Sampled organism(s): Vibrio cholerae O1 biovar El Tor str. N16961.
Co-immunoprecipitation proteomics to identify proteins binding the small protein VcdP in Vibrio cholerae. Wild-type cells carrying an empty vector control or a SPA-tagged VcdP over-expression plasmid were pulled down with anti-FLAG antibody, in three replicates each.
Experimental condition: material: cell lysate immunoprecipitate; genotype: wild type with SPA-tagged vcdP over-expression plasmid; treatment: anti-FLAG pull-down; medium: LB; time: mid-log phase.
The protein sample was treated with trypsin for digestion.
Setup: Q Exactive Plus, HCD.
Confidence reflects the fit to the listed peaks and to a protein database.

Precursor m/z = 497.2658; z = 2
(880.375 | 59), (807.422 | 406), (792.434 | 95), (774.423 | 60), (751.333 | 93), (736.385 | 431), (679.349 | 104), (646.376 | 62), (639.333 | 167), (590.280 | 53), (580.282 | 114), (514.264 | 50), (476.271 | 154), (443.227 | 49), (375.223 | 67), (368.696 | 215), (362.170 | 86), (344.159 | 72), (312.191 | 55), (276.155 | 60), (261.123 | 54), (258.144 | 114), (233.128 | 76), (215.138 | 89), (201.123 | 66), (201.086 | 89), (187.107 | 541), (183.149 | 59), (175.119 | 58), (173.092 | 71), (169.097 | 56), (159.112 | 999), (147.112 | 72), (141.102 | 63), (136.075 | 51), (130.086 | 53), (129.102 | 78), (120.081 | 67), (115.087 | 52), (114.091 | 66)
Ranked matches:
- SVAPYTVEK, 0.99
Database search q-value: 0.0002; Protein match: Periplasmic nitrate reductase (napA, Q9KLR4); Location: 334-342; Protein's organism: Vibrio cholerae; Neutral mass: 992.517 Da; Residues whose order the peaks leave open: S1-V2
Peak labels: {"159.11": "a2", "187.11": "b2", "736.39": "y6", "807.42": "y7", "368.70": "y6^2", "639.33": "y5", "476.27": "y4", "258.14": "b3", "362.17": "int PYT", "129.10": "y1-H2O", "233.13": "int PY-CO", "344.16": "int PYT-H2O", "147.11": "y1", "375.22": "y3", "201.12": "int TV", "276.16": "y2", "169.10": "b2-H2O", "261.12": "int PY", "130.09": "y1-NH3", "590.28": "int PYTVE", "136.08": "immonium Y"}